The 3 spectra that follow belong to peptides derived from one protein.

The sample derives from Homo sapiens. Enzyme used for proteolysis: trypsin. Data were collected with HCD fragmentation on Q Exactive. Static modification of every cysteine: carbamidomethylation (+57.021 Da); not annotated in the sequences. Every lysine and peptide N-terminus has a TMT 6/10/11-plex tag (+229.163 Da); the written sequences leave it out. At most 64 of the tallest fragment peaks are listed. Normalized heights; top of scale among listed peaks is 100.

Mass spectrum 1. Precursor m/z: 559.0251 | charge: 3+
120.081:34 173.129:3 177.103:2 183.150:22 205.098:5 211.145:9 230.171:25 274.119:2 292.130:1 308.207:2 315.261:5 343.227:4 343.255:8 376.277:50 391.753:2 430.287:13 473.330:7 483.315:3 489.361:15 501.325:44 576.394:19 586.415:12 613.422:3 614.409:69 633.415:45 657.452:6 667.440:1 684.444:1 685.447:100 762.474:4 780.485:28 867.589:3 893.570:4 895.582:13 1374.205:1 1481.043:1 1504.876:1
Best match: LSALAPLFGSLK
Confidence in the match: very high
Annotated peaks: immonium F 120.081; internal FG-CO 177.103; internal PL-CO 183.150; internal FG 205.098; internal PL 211.145; whole tag 230.171; internal FGS-H2O 274.119; internal FGS 292.130; y4-H2O²⁺ 308.207; a1 315.261; b1 343.255; y1 376.277; b2 430.287; a3 473.330; b3-H2O 483.315; y2 489.361; b3 501.325; y3 576.394; a4 586.415; b4 614.409; y4 633.415; a5 657.452; b5-H2O 667.440; b5 685.447; y5-H2O 762.474; y5 780.485; a7 867.589; y6 893.570; b7 895.582

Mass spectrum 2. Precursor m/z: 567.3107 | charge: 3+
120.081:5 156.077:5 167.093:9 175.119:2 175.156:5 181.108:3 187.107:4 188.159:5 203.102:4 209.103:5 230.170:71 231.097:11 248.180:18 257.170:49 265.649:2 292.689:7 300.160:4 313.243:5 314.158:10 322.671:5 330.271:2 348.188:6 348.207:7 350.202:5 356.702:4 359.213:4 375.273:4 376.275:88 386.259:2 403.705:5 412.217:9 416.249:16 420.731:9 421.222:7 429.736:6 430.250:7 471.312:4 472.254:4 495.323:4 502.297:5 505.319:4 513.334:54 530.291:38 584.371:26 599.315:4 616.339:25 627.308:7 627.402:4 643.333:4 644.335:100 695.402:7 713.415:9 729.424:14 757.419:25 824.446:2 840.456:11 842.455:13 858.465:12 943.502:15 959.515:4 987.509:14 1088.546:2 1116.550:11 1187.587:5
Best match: WNNITEEAHK
Confidence in the match: very high
Annotated peaks: internal AH-CO 181.108; internal TE-CO 203.102; internal AH 209.103; whole tag 230.170; internal TE 231.097; y2²⁺ 257.170; y3²⁺ 292.689; y4-H2O²⁺ 348.207; y1 376.275; b1 416.249; y6²⁺ 472.254; y2-H2O 495.323; a2 502.297; y2 513.334; b2 530.291; y3 584.371; a3 616.339; b3-NH3 627.308; b3 644.335; y4-H2O 695.402; y4 713.415; a4 729.424; b4 757.419; y5-H2O 824.446; b5-H2O 840.456; y5 842.455; b5 858.465; y6 943.502; a6 959.515; b6 987.509; b7 1116.550; b8 1187.587

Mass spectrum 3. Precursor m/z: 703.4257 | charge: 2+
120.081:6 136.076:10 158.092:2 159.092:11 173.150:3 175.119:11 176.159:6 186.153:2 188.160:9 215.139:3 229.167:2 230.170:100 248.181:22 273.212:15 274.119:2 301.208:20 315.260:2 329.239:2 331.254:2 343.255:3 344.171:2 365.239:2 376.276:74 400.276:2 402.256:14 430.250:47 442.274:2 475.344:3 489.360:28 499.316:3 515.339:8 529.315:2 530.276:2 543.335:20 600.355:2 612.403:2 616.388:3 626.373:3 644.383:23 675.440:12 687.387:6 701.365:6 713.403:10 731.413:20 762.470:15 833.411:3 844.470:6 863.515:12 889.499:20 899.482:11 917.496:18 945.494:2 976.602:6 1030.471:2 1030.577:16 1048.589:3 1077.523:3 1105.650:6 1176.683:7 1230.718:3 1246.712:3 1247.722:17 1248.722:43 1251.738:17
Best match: AELTSWIK
Confidence in the match: very high
Annotated peaks: immonium W 159.092; internal LT 215.139; whole tag 230.170; a1 273.212; internal SW 274.119; b1 301.208; y1 376.276; a2 402.256; b2 430.250; y2 489.360; a3 515.339; b3 543.335; a4 616.388; b4-H2O 626.373; b4 644.383; y3 675.440; b5-H2O 713.403; b5 731.413; y4 762.470; y5 863.515; a6 889.499; b6-H2O 899.482; b6 917.496; y6 976.602; b7 1030.577; y7 1105.650

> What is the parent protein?
Probable ATP-dependent RNA helicase DDX60 (DDX60, Q8IY21).